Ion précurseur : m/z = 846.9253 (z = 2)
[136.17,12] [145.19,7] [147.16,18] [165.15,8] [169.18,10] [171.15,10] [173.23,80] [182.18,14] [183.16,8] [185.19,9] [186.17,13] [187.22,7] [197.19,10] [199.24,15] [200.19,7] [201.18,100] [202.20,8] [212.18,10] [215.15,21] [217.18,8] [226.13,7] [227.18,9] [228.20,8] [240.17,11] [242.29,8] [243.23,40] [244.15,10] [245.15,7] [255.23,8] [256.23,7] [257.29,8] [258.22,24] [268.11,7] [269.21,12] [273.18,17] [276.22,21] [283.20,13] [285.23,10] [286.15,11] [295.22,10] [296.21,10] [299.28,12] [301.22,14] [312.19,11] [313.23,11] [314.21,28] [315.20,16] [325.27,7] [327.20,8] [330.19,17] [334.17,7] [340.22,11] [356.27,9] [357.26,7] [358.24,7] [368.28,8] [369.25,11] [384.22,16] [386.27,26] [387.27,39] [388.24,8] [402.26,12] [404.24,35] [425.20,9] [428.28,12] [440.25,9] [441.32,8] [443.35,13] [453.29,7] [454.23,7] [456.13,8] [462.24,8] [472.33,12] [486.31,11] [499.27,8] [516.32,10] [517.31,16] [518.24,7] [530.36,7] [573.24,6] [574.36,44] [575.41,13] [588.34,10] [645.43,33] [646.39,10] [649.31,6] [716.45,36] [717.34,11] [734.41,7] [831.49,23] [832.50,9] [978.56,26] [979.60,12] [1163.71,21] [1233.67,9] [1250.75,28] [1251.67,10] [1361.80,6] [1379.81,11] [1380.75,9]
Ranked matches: {"SLIESGQFDAAGIQEK": "high, 99%"}
Mods: none; Chemical formula: C73H117N19O27; Calculated mass: 1691.8366 Da; Error: -0.3 ppm; Explained intensity: 52%; Bond coverage: 13 of 15; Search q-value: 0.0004; From protein: Spectrin alpha chain isoform X1 (551291, A0A7M7IGA1); Location: 1689-1704; Precursor neutral mass: 1691.836 Da; Cleavage: one end was not made by the enzyme; Residues whose order the peaks leave open: S1-L2, G6-Q7
Labelled peaks:
201.18 → b2
173.23 → a2
574.36 → y5
387.27 → y3-NH3
716.45 → y7
404.24 → y3
645.43 → y6
314.21 → b3
1250.75 → y12
386.27 → y3-H2O
978.56 → y9
258.22 → y2-H2O
831.49 → y8
1163.71 → y11
276.22 → y2
147.16 → y1
517.31 → y4
443.35 → b4
575.41 → y5 13C
979.60 → y9 13C
1379.81 → y13
717.34 → y7 13C
1251.67 → y12 13C
646.39 → y6 13C
832.50 → y8 13C
425.20 → b4-H2O
1380.75 → y13 13C
1233.67 → y12-NH3
388.24 → y3-NH3 13C
499.27 → y4-H2O
530.36 → b5
518.24 → y4 13C
1361.80 → y13-H2O

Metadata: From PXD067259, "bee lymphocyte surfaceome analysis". In terms of species, the sample is from Apis mellifera. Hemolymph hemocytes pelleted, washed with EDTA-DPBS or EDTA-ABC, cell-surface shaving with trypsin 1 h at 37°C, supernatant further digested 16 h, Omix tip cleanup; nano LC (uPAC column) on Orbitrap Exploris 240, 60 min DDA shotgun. Experimental condition: material: hemocytes; extract: cell-surface tryptic shaving peptides. Proteins were digested with trypsin. Run on Orbitrap Exploris 240, fragmented with HCD. Low-resolution MS/MS; allow 0.5 m/z on fragment masses.